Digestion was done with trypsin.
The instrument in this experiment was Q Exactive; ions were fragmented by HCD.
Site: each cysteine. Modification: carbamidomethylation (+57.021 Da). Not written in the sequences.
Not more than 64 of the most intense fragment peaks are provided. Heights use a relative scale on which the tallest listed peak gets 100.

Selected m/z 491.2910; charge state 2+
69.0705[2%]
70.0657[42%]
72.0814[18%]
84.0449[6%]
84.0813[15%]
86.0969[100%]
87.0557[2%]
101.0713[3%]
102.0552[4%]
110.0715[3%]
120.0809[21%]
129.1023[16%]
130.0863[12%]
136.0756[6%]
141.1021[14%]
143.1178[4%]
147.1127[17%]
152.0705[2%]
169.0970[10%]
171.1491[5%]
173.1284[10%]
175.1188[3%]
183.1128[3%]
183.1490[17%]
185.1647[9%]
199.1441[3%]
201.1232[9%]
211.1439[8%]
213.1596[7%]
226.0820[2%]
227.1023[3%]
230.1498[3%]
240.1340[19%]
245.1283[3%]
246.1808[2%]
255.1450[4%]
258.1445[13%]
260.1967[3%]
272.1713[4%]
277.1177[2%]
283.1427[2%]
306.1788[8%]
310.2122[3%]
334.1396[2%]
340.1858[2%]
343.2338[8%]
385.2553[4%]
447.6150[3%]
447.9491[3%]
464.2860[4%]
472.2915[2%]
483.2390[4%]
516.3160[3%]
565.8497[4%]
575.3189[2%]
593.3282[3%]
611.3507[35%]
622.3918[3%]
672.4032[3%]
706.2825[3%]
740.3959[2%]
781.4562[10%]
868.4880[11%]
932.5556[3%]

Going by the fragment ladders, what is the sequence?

The neutral mass is 980.567 Da for the 2+ precursor at m/z 491.2910.

y fragments, read from the C-terminus, starting with one water and one proton (19.018):
y1 175.1188: +156.1010 = R
y2 272.1713: +97.0525 = P
y3 385.2553: +113.0840 = L/I
y5 611.3507: +226.0954 = tentatively E + P, order unknown
y7 781.4562: +170.1055 = tentatively A + V, or G + L/I, order unknown
y8 868.4880: +87.0318 = S
Last y ion to whole peptide (MH+): 113.09 = L/I

b ions, from the N-terminus, starting at a proton (1.007):
b2 201.1232: +200.1159 = tentatively L/I + S, or T + V, order unknown
b3 258.1445: +57.0213 = G

Between the cleavages of b 258.1445 and y 611.3507, by the precursor mass: 113.09 = L/I

Partial sequence: LSGL[226.0954]LPR. L = Leu or Ile.

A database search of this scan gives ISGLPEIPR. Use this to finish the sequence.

Gap 226.0954 -> PE (226.095)
Total: 980.565 Da calculated, 980.567 Da from the precursor.

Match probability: 99%
Fragment assignments: {"y1": 175.1188, "y2": 272.1713, "y3": 385.2553, "y5": 611.3507, "y5(2+)": 306.1788, "y7": 781.4562, "y8": 868.4880, "b2": 201.1232, "b3": 258.1445, "y2-NH3": 255.1450, "b2-H2O": 183.1128, "b3-H2O": 240.1340, "a2": 173.1284, "a3": 230.1498, "int LP-CO": 183.1490, "int LP": 211.1439, "int PE": 227.1023, "int LPE": 340.1858, "imm. P": 70.0657, "imm. E-H2O": 84.0449, "imm. L/I": 86.0969, "imm. E": 102.0552}